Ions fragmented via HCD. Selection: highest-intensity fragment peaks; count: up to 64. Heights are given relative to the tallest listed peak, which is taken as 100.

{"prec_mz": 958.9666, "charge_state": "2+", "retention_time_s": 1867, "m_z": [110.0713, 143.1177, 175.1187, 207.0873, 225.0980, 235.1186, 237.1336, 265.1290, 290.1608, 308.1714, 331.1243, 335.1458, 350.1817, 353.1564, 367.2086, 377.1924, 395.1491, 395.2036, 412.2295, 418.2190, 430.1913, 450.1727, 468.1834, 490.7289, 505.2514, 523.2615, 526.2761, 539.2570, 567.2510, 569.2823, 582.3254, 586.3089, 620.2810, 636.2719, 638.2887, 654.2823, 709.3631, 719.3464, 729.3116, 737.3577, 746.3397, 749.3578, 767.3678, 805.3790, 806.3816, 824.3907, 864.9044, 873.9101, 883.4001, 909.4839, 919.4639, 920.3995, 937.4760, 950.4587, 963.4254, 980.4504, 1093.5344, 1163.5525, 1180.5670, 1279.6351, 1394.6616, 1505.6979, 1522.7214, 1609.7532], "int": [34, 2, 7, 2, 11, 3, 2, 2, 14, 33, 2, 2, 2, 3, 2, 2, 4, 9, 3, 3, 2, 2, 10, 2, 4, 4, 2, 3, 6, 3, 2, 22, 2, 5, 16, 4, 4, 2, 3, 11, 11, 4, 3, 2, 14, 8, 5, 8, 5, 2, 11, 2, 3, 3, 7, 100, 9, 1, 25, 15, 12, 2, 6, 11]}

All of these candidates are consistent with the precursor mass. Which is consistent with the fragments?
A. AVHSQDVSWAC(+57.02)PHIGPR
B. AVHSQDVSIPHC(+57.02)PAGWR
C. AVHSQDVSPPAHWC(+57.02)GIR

Candidate B. Per candidate, the matched b and y ions number 15 for A, 22 for B and 16 for C.

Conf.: 99%
What each peak is: 980.4504 y8; 110.0713 Imm-H; 308.1714 b3; 1180.5670 y10; 586.3089 y5; 638.2887 b6; 1279.6351 y11; 806.3816 b8-H2O; 290.1608 b3-H2O; 1394.6616 y12; 1609.7532 y14; 225.0980 internal HS; 746.3397 y6; 737.3577 b7; 919.4639 b9-H2O; 468.1834 internal HSQD; 395.2036 b4; 1093.5344 y9; 824.3907 b8; 873.9101 y15^2; 175.1187 y1; 963.4254 y8-NH3; 1522.7214 y13; 883.4001 y7; 864.9044 y15-H2O^2; 523.2615 b5; 709.3631 a7; 395.1491 internal PHC(+57.02); 505.2514 b5-H2O; 937.4760 b9; 569.2823 y5-NH3; 235.1186 internal PH; 729.3116 y6-NH3; 418.2190 y3; 353.1564 internal HSQ; 331.1243 internal SQD; 377.1924 b4-H2O; 143.1177 a2; 1505.6979 y13-NH3; 620.2810 b6-H2O; 719.3464 b7-H2O; 335.1458 internal HSQ-H2O; 805.3790 y14^2; 367.2086 a4; 207.0873 internal HS-H2O; 430.1913 internal SQDV; 237.1336 internal VH; 909.4839 a9; 490.7289 y8^2